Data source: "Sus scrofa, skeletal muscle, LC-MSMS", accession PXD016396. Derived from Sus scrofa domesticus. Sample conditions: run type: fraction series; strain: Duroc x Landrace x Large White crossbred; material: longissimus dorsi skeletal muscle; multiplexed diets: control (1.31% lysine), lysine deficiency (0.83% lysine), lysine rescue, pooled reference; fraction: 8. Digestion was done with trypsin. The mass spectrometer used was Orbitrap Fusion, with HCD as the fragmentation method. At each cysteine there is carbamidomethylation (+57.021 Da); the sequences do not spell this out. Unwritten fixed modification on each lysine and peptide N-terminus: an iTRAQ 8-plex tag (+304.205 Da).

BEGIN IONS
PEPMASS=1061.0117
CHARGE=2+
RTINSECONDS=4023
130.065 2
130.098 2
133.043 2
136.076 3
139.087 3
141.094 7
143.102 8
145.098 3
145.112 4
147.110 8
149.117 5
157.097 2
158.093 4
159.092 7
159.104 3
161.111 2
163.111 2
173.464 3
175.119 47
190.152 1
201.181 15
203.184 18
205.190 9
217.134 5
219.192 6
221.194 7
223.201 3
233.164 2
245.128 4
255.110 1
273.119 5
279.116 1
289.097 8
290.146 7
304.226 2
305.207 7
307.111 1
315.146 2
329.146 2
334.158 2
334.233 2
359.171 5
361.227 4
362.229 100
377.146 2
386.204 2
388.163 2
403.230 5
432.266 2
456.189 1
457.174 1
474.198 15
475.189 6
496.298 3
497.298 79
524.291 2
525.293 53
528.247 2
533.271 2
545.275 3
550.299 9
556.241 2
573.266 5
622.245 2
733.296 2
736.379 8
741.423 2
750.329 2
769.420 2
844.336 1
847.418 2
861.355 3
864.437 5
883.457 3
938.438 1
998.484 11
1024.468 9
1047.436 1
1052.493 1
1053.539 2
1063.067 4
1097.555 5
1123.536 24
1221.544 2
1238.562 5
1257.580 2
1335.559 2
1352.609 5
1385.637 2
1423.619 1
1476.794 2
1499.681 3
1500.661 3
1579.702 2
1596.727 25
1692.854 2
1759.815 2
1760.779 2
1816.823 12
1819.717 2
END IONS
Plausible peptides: {"GYPFNDVCQWFIDR": 0.99}
Modifications: only the fixed ones
Elemental formula: C91[13C]7H137N24[15N]O26S
Theoretical neutral mass: 2120.0093 Da
Intensity explained: 72%
From protein: Sarcalumenin (SRL, F1RK48)
Protein positions: 535-548
Taxon: Sus scrofa
Annotation:
133.043 → imm. C(cam)
136.076 → imm. Y
158.093 → y1-NH3
159.092 → imm. W
175.119 → y1
217.134 → PF-CO internal
245.128 → PF internal
273.119 → y2-NH3
289.097 → CQ internal
290.146 → y2
315.146 → QW internal
329.146 → NDV internal
334.158 → WF internal
359.171 → PFN internal
362.229 → b1
377.146 → FND internal
386.204 → y3-NH3
388.163 → VCQ internal
403.230 → y3
474.198 → PFND internal
497.298 → a2
525.293 → b2
533.271 → y4-NH3
550.299 → y4
573.266 → PFNDV internal
622.245 → CQWF internal
733.296 → PFNDVC internal
736.379 → y5
741.423 → a4
769.420 → b4
847.418 → y6-NH3
864.437 → y6
883.457 → b5
998.484 → b6
1024.468 → y7
1052.493 → precursor-NH3(2+)
1097.555 → b7
1123.536 → y8
1221.544 → y9-NH3
1238.562 → y9
1257.580 → b8
1352.609 → y10
1385.637 → b9
1499.681 → y11
1579.702 → y12-NH3
1596.727 → y12